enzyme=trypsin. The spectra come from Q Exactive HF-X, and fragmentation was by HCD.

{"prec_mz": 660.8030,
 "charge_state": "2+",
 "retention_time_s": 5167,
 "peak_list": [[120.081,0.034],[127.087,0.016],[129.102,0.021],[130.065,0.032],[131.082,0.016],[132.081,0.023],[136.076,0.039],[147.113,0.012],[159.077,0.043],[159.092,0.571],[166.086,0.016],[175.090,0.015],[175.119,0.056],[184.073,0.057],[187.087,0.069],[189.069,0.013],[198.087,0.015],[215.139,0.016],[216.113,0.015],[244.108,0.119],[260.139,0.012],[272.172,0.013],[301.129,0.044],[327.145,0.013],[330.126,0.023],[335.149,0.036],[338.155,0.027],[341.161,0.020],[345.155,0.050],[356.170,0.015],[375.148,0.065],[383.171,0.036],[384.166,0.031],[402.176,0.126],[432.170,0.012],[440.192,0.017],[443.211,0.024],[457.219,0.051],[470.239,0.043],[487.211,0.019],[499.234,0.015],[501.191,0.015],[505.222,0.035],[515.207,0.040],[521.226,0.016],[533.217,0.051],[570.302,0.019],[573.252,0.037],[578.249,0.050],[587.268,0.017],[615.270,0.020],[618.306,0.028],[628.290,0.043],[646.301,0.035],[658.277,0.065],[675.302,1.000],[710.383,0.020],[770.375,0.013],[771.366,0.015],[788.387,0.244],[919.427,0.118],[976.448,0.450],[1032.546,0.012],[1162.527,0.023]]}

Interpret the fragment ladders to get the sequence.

The 2+ precursor at m/z 660.8030 corresponds to a neutral mass of 1319.591 Da.

y ladder (C-terminus first), start = water + proton (19.018):
y1 175.119: +156.101 = R
y2 335.149: +160.030 = C(+57.02)
y3 521.226: +186.077 = W
y4 578.249: +57.023 = G
y5 675.302: +97.053 = P
y6 788.387: +113.085 = L/I
y7 919.427: +131.040 = M
y8 976.448: +57.021 = G
y9 1162.527: +186.079 = W
From the final y ion to the full peptide (MH+): 158.07 = a gap (could be A + S, or G + T, in either order)

b series | from N-terminus | start H+ (1.007):
b2 159.077: +158.070 = a gap (could be A + S, or G + T, in either order)
b3 345.155: +186.078 = W
b4 402.176: +57.021 = G
b5 533.217: +131.041 = M
b6 646.301: +113.084 = L/I

The steps fix [158.070 Da]WGMLPGWC[+57.0215]R, where a mass stands for residues that they leave open. Any L could be I.

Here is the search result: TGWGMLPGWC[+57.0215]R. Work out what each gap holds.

- TG: calculated 158.069, observed 158.070
Peptide mass: 1319.590 Da (calculated).

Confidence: 99%
Ions assigned: 175.12: y1 | 335.15: y2 | 521.23: y3 | 578.25: y4 | 675.30: y5 | 338.16: y5(2+) | 788.39: y6 | 919.43: y7 | 976.45: y8 | 1162.53: y9 | 159.08: b2 | 345.16: b3 | 402.18: b4 | 533.22: b5 | 646.30: b6 | 658.28: y5-NH3 | 771.37: y6-NH3 | 573.25: y9-NH3(2+) | 327.15: b3-H2O | 384.17: b4-H2O | 515.21: b5-H2O | 628.29: b6-H2O | 131.08: a2 | 505.22: a5 | 618.31: a6 | 189.07: internal GM | 216.11: internal GW-CO | 244.11: internal GW | 301.13: internal GWG | 341.16: internal PGW | 375.15: internal WGM | 432.17: internal GWGM | 501.19: internal PGWC[+57.0215] | 159.09: immonium W